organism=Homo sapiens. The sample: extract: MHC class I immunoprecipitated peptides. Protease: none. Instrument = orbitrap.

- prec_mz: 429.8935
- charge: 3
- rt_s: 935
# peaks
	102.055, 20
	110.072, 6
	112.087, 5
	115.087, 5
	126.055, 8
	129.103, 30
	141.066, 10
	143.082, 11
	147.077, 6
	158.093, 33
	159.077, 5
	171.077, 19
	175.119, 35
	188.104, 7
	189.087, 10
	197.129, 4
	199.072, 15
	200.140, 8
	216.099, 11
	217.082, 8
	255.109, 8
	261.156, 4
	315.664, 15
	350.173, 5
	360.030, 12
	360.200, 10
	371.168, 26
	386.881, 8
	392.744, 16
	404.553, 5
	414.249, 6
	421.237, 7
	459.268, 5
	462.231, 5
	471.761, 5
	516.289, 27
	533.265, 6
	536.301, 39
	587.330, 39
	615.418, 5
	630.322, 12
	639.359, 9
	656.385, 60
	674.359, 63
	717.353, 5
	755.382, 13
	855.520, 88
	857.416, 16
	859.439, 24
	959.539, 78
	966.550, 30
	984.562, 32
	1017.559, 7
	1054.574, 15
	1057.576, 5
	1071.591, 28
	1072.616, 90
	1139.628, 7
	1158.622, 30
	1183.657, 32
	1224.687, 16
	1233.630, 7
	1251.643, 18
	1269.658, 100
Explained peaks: 102.055: a1, 112.087: Imm-R-NH3, 158.093: y1-NH3, 175.119: y1, 189.087: a2, 199.072: b2-H2O, 217.082: b2, 386.881: y10+++, 392.744: y6++, 536.301: y9++, 639.359: y5-NH3, 656.385: y5, 855.520: y7, 966.550: y8-H2O, 984.562: y8, 1054.574: y9-NH3, 1071.591: y9, 1158.622: y10
Suggested sequence: ESSEAKPEVRR (near certain, 99%)
Modifications: none | Elemental formula: C52H90N18O20 | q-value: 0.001 | Taxon: Homo sapiens | Precursor neutral mass: 1286.659 Da